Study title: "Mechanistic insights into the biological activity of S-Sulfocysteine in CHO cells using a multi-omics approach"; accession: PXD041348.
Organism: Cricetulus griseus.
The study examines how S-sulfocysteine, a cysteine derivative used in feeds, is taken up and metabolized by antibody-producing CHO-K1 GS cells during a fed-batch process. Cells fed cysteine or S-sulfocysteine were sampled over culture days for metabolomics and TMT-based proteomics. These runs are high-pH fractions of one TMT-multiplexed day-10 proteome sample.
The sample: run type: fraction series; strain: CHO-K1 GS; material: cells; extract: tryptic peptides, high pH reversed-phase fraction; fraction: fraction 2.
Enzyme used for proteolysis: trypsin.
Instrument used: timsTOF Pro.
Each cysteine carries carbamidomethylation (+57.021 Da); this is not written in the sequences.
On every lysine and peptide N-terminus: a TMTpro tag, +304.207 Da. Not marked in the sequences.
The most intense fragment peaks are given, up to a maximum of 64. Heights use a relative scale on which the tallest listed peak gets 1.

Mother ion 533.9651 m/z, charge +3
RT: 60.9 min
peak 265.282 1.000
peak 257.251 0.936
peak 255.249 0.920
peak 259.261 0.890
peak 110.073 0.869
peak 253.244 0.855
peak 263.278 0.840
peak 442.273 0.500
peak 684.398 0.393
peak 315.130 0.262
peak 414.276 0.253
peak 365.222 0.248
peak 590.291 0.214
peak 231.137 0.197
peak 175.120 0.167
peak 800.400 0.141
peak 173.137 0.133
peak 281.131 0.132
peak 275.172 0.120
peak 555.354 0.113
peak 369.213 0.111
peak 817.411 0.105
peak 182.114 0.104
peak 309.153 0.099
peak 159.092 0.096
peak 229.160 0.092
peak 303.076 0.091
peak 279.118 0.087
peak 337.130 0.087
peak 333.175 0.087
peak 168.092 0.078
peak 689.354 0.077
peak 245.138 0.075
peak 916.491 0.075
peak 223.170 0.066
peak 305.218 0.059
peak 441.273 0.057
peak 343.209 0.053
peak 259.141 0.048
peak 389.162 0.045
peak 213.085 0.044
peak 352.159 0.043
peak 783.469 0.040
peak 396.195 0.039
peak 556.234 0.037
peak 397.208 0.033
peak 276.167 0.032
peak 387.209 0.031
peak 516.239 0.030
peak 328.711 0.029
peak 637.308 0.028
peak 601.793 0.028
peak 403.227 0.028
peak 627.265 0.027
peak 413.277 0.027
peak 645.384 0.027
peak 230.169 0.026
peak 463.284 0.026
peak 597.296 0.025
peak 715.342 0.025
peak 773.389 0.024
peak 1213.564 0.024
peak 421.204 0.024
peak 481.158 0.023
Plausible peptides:
1. HIEVQVGQETR (prob. 99%)
Modified residues: only the fixed ones
Calculated mass: 1598.8701 Da
Backbone bonds with an ion: 8 of 10
Precursor neutral mass: 1598.873 Da
Residues the ladder does not order: G7-E9
Fragment annotation: y1 (175.12), y2 (276.17), y5 (590.29), y6 (689.35), y7 (817.41), y8 (916.49), b1 (442.27), b2 (555.35), b3 (684.40), b4 (783.47), y2-NH3 (259.14), y4-NH3 (516.24), y7-NH3 (800.40), a1 (414.28), GQE internal (315.13), immonium H (110.07)